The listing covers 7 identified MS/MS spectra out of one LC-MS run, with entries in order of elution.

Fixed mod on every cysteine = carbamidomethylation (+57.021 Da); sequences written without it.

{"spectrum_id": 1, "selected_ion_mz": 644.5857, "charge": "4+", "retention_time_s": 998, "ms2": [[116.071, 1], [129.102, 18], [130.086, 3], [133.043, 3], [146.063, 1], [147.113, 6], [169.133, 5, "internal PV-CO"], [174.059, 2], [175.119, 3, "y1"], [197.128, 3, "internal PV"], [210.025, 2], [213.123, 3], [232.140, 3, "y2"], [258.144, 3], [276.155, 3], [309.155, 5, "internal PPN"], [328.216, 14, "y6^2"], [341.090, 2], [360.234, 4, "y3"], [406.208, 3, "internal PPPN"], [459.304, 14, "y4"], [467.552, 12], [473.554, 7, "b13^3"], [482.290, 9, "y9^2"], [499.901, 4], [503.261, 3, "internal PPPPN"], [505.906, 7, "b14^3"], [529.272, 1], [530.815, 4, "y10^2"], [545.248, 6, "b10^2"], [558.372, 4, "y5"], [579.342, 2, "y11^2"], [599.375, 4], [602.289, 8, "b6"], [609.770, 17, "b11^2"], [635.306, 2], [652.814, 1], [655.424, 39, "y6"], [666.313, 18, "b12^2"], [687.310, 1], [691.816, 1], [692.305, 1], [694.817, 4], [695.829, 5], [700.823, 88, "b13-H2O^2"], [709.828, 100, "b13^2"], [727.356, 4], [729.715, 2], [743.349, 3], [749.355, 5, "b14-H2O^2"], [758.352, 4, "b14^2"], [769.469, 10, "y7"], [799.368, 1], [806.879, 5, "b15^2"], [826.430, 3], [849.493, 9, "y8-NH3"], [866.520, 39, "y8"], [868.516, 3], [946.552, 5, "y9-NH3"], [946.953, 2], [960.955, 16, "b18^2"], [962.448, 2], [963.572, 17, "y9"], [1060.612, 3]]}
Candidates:
#1 AGTRTDSREDEISPPPPNPVVKGR | high, 99%

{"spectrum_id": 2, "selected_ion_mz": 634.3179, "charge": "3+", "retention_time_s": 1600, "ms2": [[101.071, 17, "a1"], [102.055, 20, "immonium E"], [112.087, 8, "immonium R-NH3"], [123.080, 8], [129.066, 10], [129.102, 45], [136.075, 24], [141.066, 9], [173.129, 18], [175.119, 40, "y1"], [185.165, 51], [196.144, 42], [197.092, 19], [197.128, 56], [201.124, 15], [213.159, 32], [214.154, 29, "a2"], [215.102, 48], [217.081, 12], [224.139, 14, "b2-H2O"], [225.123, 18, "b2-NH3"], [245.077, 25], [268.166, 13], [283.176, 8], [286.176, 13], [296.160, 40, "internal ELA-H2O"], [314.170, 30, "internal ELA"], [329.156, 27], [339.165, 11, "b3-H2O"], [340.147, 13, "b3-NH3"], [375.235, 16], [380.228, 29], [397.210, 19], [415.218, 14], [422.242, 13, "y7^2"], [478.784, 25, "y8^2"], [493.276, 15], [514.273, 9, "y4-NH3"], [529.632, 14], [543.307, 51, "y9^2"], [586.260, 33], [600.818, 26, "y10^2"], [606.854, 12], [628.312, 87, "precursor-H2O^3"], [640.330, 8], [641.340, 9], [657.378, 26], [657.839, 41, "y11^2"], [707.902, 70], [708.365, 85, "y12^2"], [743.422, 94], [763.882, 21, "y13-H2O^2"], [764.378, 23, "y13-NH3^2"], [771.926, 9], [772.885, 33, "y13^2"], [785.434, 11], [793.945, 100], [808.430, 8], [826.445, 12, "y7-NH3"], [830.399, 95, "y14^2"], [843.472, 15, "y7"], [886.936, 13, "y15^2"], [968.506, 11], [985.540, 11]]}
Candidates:
#1 QLDETNDELAQIARER | high, 99%

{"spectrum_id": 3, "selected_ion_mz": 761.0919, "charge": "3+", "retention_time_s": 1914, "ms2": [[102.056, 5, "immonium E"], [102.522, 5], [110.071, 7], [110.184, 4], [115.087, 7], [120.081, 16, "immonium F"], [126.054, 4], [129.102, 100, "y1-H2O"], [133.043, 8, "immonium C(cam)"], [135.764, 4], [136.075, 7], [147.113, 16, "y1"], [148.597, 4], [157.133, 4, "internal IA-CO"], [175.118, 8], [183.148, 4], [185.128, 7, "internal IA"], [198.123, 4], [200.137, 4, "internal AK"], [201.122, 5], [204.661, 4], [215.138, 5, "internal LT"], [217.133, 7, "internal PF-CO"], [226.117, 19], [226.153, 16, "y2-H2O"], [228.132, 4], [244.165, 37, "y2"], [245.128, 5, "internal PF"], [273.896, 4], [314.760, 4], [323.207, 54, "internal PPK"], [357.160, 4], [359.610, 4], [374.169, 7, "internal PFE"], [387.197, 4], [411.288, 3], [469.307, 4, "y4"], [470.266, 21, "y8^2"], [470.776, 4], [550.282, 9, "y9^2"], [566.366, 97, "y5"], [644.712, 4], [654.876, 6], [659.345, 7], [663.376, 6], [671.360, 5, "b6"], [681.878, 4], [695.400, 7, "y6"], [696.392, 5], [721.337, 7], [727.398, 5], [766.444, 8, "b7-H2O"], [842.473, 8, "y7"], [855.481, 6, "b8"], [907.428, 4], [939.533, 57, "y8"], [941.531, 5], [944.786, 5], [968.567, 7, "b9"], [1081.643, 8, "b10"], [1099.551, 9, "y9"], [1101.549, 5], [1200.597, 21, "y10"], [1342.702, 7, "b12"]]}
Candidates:
#1 KVEDAKIAILTCPFEPPKPK | high, 99%

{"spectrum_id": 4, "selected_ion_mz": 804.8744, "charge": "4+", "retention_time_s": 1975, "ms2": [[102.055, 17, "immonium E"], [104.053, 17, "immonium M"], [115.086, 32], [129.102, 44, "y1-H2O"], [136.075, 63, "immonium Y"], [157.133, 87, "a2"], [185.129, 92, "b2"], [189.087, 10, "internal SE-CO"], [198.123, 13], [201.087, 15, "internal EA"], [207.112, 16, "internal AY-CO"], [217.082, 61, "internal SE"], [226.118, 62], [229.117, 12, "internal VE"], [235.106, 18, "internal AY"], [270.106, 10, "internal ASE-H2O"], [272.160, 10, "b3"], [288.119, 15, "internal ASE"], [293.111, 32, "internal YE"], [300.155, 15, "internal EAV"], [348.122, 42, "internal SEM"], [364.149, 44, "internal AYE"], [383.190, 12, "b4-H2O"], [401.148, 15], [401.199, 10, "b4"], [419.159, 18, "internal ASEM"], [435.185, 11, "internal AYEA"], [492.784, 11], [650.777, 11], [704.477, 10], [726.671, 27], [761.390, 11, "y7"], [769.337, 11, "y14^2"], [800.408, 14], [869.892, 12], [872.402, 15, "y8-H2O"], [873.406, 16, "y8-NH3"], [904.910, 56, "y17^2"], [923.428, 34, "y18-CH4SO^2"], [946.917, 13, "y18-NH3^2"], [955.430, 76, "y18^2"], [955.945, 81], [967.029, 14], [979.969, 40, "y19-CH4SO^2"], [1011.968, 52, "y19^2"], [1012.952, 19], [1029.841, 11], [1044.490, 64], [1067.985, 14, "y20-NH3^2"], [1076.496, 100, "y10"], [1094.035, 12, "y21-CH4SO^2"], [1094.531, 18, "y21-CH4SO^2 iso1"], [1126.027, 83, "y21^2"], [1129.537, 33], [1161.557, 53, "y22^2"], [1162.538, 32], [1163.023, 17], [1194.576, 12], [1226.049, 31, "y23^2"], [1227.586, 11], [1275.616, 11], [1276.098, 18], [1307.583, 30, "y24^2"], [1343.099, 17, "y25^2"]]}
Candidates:
#1 IASEMAYEAVELTAAEM[Oxidation]RGTGEESREGGQK | fairly high, 90%

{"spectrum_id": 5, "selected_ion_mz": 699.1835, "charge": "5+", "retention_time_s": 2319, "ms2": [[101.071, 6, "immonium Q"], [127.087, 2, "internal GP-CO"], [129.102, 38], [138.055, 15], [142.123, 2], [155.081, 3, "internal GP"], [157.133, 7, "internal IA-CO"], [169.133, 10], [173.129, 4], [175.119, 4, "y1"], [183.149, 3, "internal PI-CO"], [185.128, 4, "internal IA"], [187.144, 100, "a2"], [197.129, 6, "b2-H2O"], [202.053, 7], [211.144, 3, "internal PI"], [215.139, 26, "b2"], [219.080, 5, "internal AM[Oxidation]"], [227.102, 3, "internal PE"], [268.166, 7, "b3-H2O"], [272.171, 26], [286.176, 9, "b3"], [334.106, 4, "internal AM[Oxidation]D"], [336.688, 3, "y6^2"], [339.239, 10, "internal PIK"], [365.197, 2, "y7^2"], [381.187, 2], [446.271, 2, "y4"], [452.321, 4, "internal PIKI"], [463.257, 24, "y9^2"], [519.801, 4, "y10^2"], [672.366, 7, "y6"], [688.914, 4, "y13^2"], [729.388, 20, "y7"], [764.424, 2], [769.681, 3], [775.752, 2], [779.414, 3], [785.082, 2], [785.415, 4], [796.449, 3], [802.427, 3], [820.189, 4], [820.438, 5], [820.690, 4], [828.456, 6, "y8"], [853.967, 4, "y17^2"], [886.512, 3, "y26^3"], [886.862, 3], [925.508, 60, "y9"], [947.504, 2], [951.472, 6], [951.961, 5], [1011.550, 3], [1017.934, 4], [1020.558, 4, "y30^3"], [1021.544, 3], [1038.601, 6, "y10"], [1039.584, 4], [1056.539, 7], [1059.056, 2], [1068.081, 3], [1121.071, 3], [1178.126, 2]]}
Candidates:
#1 TIAM[Oxidation]DGTEGLVRGQKVLDSGAPIKIPVGPETLGR | fairly high, 90%

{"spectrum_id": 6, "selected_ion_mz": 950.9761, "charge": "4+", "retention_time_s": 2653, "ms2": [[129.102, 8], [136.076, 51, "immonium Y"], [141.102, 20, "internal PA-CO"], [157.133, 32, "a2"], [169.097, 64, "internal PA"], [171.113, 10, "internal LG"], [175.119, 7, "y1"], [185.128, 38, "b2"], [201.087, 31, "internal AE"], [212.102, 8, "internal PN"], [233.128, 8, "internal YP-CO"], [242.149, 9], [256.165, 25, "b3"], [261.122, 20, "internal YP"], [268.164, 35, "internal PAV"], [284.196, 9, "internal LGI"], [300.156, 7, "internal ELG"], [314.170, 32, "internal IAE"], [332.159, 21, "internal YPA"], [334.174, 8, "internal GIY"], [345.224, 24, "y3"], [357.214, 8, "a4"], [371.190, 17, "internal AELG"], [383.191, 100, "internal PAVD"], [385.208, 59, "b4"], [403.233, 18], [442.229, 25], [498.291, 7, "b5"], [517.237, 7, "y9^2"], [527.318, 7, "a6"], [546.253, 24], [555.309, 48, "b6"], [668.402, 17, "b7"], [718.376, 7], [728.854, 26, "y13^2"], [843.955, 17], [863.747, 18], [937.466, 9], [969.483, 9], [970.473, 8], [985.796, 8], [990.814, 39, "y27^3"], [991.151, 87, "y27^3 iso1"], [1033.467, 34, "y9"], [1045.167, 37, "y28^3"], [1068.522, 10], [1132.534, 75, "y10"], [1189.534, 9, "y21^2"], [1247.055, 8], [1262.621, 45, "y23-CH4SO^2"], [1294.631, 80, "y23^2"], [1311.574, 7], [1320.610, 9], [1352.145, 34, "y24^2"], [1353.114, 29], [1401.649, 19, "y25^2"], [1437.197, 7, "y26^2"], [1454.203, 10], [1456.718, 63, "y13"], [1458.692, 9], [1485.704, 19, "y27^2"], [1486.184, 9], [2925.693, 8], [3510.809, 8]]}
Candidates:
#1 AIAELGIYPAVDPLDSTSRIM[Oxidation]DPNIVGSEHYDVAR | high, 99%

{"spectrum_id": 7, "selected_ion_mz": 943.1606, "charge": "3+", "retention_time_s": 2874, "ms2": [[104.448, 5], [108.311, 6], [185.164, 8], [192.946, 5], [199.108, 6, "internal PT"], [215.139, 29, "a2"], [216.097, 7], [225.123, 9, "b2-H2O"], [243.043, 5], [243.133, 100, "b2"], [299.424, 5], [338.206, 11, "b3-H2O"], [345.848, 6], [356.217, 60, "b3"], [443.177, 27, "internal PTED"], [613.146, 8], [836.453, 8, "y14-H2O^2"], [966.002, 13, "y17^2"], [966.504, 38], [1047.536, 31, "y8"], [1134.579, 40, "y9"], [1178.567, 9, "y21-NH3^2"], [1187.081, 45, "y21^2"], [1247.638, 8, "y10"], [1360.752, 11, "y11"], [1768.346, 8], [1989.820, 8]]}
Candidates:
#1 ELIVPTEDPSGESLIISPEEFERIK | fairly high, 90%

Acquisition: The material is from Homo sapiens. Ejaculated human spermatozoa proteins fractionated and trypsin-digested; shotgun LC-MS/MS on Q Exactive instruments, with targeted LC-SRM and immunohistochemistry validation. Experimental condition: material: ejaculated spermatozoa. The digestion used trypsin. The method of fragmentation was HCD.